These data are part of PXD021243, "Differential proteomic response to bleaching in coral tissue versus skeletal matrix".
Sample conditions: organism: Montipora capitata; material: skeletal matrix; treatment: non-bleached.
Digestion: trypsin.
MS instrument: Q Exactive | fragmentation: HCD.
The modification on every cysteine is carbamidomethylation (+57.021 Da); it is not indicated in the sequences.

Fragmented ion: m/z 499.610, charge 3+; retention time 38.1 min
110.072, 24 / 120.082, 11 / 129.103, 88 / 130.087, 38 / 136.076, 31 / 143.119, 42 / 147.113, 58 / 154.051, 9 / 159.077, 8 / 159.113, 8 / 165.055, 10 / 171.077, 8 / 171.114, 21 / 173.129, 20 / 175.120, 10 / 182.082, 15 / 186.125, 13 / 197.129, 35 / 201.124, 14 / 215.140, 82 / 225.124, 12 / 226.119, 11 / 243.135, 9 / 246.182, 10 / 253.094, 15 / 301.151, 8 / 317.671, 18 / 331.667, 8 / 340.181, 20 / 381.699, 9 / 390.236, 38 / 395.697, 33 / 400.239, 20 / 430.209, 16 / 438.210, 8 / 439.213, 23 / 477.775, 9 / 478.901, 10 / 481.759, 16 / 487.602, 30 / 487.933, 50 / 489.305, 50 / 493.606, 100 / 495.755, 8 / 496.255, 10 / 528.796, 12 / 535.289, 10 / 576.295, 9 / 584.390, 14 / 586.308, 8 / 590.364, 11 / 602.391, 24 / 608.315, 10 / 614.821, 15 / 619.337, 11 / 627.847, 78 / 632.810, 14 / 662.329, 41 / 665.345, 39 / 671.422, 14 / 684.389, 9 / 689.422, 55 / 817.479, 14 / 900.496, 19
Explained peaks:
m/z 147.11: y1+
m/z 246.18: y2+
m/z 390.24: y4+
m/z 489.31: y5+
m/z 602.39: y6+
m/z 689.42: y7+
m/z 817.48: y8+
m/z 477.78: y9++
m/z 535.29: y10++
m/z 627.85: y12++
m/z 684.39: y13++
m/z 243.14: b2+
m/z 129.10: y1-H2O+
m/z 130.09: y1-NH3+
m/z 400.24: y8-H2O++
m/z 619.34: y12-NH3++
m/z 225.12: b2-H2O+
m/z 662.33: b6-H2O+
m/z 331.67: b6-H2O++
m/z 395.70: b7-H2O++
m/z 439.21: b8-H2O++
m/z 495.76: b9-H2O++
m/z 215.14: a2+
m/z 493.61: precursor-H2O+++
m/z 143.12: LG-CO internal
m/z 171.11: LG internal
m/z 173.13: SI-CO internal
m/z 186.13: GK internal
m/z 201.12: SI internal
m/z 253.09: DH internal
m/z 301.15: GKD internal
m/z 438.21: GKDH internal
m/z 110.07: Imm-H
What it could be:
* ELGKDHQSIVGSVK	0.99
Explained intensity: 66%; Cleavages seen: 11 of 13; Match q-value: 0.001; Order not shown by the fragments: G3-K4, G11-S12